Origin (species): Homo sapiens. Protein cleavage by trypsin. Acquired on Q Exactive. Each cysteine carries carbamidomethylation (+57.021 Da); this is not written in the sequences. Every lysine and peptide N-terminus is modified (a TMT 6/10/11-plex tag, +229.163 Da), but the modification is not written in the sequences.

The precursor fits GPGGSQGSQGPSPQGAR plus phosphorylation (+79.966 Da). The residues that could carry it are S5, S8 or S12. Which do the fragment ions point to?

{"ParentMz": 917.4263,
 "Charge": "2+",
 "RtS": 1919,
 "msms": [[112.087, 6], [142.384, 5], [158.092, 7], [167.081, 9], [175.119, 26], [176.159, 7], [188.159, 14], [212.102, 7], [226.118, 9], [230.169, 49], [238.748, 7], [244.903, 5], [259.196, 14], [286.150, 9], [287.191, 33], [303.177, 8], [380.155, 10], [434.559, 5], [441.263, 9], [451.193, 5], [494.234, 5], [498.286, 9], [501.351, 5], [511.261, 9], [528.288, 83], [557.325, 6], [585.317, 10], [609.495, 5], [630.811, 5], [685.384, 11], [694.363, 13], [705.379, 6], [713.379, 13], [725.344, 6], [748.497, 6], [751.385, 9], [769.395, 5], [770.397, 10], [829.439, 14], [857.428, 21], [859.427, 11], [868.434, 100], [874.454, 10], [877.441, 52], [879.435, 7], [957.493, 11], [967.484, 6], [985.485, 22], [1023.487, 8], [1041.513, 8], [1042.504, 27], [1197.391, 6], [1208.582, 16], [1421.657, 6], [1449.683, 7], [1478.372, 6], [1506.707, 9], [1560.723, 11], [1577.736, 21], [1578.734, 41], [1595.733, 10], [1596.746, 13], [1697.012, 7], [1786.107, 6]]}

The modification lies on S12, hence GPGGSQGSQGPS(ph)PQGAR. The site that agrees with b8 at 857.428, b9 at 985.485 and b10 at 1042.504 is S12 and not S8. Compatible with b8 at 857.428, b9 at 985.485 and b10 at 1042.504: S12. Not compatible: S5.

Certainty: almost certain
Matched peaks:
y1 +R 175.119
y3 +GA 303.177
y5 +PQ 528.288
b1 +G 287.191
b3 +PG 441.263
b4 +G 498.286
b5 +S 585.317
b6 +Q 713.379
b7 +G 770.397
b8 +S 857.428
b9 +Q 985.485
b10 +G 1042.504
y1-NH3 158.092
y3-NH3 286.150
y5-NH3 511.261
y7-H3PO4 694.363
y8-H3PO4 751.385
y9-H3PO4 879.435
y11-H3PO4 1023.487
y16-H3PO4 1449.683
y16-H3PO4^2 725.344
b9-H2O 967.484
b12-H3PO4 1208.582
a1 259.196
a5 557.325
a6 685.384
a8 829.439
a9 957.493
prec-H3PO4^2 868.434
int. PGG 212.102
int. PQ 226.118
imm(R-NH3) 112.087
intact tag 230.169